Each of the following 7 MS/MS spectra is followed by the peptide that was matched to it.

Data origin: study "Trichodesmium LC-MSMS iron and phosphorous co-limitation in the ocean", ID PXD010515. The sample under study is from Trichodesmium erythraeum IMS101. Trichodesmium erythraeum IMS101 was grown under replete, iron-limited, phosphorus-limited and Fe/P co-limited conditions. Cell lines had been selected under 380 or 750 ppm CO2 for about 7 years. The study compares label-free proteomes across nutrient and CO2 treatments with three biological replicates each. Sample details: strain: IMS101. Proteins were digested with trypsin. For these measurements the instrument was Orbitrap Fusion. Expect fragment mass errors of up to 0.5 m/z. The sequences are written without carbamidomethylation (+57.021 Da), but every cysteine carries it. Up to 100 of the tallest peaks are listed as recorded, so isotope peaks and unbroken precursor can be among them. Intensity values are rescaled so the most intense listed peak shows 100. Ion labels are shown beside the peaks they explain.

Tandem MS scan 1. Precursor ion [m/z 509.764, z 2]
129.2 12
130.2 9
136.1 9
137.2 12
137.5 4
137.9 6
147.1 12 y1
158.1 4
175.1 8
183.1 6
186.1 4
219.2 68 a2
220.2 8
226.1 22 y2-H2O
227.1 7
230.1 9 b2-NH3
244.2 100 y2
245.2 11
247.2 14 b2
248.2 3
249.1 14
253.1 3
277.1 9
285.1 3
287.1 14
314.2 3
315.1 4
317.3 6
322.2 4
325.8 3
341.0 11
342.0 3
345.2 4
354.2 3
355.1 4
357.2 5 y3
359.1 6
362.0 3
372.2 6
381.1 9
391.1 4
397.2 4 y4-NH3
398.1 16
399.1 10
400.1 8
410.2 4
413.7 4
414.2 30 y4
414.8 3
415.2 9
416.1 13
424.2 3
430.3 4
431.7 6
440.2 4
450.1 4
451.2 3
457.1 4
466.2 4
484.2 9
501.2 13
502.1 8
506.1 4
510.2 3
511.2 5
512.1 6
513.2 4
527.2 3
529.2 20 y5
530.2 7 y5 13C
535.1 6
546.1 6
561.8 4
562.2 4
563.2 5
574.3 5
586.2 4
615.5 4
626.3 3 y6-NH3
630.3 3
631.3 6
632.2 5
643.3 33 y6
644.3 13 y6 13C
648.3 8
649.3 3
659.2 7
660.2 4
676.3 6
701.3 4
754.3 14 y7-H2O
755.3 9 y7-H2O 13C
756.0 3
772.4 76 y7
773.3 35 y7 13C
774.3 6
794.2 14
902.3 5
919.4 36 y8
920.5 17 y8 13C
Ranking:
* VFENDGLPK [99%]
Calculated monoisotopic mass: 1017.5131 Da
Cleavages seen: 8 of 8
Species: Trichodesmium erythraeum

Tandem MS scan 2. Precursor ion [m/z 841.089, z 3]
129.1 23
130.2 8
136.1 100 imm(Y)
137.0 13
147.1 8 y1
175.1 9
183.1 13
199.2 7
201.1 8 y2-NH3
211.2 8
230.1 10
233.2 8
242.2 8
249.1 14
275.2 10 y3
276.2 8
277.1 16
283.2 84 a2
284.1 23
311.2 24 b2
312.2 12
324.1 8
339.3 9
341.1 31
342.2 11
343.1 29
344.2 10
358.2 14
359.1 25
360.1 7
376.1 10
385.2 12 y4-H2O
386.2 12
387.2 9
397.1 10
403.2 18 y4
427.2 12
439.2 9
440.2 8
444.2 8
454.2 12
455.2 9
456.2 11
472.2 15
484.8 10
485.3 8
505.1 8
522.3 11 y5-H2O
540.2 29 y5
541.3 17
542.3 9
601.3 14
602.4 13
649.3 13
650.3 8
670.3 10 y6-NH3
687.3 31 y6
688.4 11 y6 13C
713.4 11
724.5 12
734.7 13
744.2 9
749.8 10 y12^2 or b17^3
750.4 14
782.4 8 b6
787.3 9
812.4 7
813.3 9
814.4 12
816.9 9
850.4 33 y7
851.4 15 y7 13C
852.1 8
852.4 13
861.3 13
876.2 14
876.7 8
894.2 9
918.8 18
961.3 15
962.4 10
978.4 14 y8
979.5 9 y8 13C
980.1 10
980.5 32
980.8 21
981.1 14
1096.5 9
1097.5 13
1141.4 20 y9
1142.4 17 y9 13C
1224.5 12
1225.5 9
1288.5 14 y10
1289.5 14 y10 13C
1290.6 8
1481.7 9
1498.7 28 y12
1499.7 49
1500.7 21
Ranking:
* YFENDLLKPIFYQYFHQGAK [99%]
Calculated monoisotopic mass: 2520.2478 Da
Cleavages seen: 12 of 19
Species: Trichodesmium erythraeum

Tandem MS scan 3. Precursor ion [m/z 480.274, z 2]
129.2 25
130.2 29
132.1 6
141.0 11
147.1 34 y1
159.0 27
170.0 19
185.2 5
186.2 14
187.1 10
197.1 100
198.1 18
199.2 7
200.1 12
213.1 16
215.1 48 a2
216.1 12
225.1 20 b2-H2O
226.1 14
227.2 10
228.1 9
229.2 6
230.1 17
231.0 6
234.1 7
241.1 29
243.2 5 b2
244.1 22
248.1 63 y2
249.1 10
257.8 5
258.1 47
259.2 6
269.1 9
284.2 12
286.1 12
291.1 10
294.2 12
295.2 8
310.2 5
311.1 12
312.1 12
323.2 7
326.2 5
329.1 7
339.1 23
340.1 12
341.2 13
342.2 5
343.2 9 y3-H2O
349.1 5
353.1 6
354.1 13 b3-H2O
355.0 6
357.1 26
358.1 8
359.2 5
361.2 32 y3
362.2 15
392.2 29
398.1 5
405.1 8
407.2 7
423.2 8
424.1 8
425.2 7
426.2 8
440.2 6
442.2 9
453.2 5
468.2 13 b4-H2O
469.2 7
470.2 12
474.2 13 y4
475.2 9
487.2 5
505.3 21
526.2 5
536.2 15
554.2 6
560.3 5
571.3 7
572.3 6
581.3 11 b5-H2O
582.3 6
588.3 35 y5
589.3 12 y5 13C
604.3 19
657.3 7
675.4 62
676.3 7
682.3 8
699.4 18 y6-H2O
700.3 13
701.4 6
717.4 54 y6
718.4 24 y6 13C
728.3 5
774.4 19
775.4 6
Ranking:
* ELENLLTK [99%]
Calculated monoisotopic mass: 958.5335 Da
Cleavages seen: 6 of 7
Species: Trichodesmium erythraeum

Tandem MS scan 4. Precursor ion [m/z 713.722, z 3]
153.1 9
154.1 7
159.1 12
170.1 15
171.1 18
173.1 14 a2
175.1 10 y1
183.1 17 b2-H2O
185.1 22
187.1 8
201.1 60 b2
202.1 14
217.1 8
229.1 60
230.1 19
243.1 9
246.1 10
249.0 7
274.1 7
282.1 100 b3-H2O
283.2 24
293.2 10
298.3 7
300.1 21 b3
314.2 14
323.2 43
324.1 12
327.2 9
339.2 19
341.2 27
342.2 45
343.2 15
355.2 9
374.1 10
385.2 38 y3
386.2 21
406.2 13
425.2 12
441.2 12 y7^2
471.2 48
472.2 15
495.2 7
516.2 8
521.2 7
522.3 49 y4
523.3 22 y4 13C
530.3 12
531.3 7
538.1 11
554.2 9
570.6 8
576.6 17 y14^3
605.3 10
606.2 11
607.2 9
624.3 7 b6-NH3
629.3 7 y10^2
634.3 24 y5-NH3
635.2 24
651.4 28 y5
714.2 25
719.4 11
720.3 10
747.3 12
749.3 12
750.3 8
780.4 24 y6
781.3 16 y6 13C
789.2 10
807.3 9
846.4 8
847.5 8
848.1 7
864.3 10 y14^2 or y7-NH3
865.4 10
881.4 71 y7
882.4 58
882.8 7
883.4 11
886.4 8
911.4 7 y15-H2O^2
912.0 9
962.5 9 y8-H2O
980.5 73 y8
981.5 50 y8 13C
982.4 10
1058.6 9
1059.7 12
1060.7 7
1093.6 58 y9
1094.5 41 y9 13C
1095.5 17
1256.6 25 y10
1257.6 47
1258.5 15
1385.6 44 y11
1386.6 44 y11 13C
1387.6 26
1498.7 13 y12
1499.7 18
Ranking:
* LSVLPMIEYLVTEEHPIR [99%]
Calculated monoisotopic mass: 2138.1446 Da
Cleavages seen: 14 of 17
Species: Trichodesmium erythraeum

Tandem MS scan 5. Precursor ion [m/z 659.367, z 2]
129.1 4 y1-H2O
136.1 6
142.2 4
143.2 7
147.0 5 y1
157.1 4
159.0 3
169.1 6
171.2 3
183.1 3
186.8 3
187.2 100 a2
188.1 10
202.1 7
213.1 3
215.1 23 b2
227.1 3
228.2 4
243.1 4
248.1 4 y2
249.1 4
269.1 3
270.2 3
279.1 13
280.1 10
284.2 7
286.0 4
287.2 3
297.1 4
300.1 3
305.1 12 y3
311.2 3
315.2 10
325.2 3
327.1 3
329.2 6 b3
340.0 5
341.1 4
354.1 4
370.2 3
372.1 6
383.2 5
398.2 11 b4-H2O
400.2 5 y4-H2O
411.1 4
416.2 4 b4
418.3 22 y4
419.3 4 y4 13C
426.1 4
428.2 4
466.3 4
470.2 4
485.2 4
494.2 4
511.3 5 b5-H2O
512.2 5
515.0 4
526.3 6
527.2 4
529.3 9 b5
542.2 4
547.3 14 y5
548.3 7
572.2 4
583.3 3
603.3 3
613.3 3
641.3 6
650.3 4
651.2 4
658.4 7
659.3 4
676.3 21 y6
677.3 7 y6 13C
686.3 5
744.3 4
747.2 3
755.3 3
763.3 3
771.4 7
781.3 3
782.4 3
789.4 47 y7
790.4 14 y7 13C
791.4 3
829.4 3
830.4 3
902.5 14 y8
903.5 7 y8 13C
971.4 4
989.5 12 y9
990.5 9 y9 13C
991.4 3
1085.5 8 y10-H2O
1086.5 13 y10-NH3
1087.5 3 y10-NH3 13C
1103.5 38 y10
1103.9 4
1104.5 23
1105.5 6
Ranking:
* TINSLLEELGTK [99%]
Calculated monoisotopic mass: 1316.7187 Da
Cleavages seen: 10 of 11
Species: Trichodesmium erythraeum

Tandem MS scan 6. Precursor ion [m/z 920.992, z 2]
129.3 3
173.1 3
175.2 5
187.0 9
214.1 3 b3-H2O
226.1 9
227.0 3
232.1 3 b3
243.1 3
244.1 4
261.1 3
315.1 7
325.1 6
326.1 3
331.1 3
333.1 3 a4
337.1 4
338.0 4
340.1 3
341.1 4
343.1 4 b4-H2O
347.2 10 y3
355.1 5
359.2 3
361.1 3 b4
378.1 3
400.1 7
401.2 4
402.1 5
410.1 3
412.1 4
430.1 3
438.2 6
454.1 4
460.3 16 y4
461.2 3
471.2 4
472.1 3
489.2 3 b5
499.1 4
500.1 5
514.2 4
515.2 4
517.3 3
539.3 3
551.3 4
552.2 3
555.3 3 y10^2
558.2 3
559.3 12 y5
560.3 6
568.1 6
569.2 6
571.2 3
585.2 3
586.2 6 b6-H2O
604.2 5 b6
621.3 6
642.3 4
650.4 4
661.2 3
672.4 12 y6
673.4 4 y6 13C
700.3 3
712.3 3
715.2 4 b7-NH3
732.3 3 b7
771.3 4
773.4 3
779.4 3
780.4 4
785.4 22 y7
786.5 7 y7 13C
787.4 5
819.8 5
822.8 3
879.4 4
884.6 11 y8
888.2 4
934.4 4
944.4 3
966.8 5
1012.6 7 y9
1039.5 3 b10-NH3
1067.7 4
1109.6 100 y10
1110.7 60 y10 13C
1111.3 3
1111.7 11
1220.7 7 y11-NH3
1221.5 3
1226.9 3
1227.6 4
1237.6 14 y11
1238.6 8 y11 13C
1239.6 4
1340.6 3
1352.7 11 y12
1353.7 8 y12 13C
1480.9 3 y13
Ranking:
* SSGEQDQPQVLLVITAR [99%]
Calculated monoisotopic mass: 1839.9690 Da
Cleavages seen: 12 of 16
Species: Trichodesmium erythraeum

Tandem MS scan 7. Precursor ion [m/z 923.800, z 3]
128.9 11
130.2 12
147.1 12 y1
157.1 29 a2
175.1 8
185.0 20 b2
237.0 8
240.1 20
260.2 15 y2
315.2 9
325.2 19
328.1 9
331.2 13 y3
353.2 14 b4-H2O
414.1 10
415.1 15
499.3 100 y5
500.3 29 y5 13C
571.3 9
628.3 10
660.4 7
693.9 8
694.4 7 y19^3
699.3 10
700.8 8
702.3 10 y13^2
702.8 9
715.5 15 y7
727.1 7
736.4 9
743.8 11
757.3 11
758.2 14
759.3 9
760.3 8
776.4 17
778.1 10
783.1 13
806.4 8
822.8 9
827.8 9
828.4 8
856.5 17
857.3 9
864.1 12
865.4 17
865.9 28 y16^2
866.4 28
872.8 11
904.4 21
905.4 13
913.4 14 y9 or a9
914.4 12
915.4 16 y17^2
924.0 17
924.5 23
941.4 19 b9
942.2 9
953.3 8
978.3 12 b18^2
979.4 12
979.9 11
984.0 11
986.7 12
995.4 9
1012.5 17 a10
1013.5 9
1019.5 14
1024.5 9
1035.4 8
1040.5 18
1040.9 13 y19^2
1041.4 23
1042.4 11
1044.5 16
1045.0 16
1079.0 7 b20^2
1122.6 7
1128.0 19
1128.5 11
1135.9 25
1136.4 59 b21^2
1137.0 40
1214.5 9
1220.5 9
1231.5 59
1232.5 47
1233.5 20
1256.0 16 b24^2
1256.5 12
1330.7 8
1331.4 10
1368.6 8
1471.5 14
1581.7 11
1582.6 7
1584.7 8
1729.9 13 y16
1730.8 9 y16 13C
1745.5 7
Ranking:
* AIEGGVYNHVPDDGREFVVTDPAAIK [99%]
Calculated monoisotopic mass: 2768.3770 Da
Cleavages seen: 12 of 25
Species: Trichodesmium erythraeum